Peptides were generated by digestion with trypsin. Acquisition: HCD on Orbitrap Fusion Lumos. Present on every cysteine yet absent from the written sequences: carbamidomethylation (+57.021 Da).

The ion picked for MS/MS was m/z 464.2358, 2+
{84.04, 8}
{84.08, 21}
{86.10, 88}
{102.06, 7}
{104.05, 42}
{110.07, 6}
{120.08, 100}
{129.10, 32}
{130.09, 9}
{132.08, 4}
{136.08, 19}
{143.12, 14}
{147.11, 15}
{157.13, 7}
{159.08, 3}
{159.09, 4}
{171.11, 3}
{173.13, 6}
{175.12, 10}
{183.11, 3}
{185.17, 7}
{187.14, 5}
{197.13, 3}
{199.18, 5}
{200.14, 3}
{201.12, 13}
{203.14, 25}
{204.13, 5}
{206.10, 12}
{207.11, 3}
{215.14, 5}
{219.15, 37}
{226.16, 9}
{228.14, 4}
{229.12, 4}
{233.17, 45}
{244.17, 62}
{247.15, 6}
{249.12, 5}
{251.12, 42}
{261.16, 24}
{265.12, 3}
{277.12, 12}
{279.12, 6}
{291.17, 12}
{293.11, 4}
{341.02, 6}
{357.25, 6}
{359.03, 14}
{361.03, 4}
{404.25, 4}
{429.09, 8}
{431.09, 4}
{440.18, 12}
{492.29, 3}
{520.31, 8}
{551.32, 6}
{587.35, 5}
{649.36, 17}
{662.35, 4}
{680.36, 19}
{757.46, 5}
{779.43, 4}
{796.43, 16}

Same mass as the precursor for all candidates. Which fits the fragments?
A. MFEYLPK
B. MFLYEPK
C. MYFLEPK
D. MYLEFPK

Option A.

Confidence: very high
Peaks accounted for:
84.04  Imm-E-H2O
84.08  Imm-K-NH3
86.10  Imm-L/I
102.06  Imm-E
104.05  Imm-M
120.08  Imm-F
129.10  y1-H2O
130.09  y1-NH3
136.08  Imm-Y
147.11  y1
226.16  y2-H2O
244.17  y2
249.12  FE-CO internal
251.12  a2
265.12  EY-CO internal
277.12  FE internal
279.12  b2
293.11  EY internal
357.25  y3
440.18  FEY internal
520.31  y4
649.36  y5
796.43  y6